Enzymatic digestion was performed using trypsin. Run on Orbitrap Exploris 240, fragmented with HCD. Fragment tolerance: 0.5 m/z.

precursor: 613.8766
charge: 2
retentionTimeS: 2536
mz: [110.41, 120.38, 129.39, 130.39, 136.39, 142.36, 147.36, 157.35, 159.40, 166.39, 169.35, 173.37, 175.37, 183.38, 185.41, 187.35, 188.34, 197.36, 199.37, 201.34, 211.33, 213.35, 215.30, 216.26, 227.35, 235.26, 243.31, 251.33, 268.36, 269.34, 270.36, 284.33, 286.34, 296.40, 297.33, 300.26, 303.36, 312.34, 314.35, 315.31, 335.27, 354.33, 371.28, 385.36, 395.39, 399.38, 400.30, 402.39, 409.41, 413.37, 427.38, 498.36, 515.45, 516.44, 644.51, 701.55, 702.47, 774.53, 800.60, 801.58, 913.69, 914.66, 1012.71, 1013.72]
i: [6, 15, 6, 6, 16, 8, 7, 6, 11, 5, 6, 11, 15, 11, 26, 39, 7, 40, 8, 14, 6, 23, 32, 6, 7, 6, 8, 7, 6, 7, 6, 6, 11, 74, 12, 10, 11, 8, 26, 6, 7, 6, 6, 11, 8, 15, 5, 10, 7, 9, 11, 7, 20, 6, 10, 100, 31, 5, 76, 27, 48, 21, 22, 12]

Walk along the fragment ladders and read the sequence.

Precursor neutral mass is 1225.739 Da (m/z 613.8766, charge state 2+).

We read the y series from the C-terminus, starting from water plus a proton (19.018):
y1 175.37: +156.35 = R
y ion 303.36: +127.99 = a gap (could be K/Q, or A + G, in either order)
y ion 402.39: +99.03 = V
y ion 515.45: +113.06 = L/I
y ion 644.51: +129.06 = E
y ion 701.55: +57.04 = G
y ion 800.60: +99.05 = V
y ion 913.69: +113.09 = L/I
y ion 1012.71: +99.02 = V
The whole peptide (MH+) lies 214.04 above the last y ion, matching a gap (could be D + V, or L/I + T, in either order)

b series, N-terminal residue first, counted from a proton (1.007):
b2 215.30: +214.29 = a gap (could be D + V, or L/I + T, in either order)
b3 314.35: +99.05 = V
b4 427.38: +113.03 = L/I

Together the steps give {214.29}VLVGELV{127.99}R, with each open stretch written as its mass. Read L as L or I.

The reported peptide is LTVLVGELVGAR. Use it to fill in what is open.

Gap 214.29 -> LT (214.132)
Gap 127.99 -> GA (128.059)
Its calculated mass is 1225.739 Da, and the precursor gives 1225.739.

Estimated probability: 99%
What each peak is:
175.37 y1 +R
303.36 y3 +GA
402.39 y4 +V
515.45 y5 +L
644.51 y6 +E
701.55 y7 +G
800.60 y8 +V
913.69 y9 +L
1012.71 y10 +V
215.30 b2 +LT
314.35 b3 +V
427.38 b4 +L
385.36 y4-NH3
197.36 b2-H2O
296.40 b3-H2O
409.41 b4-H2O
187.35 a2
286.34 a3
399.38 a4
516.44 y5 iso1
702.47 y7 iso1
801.58 y8 iso1
914.66 y9 iso1
1013.72 y10 iso1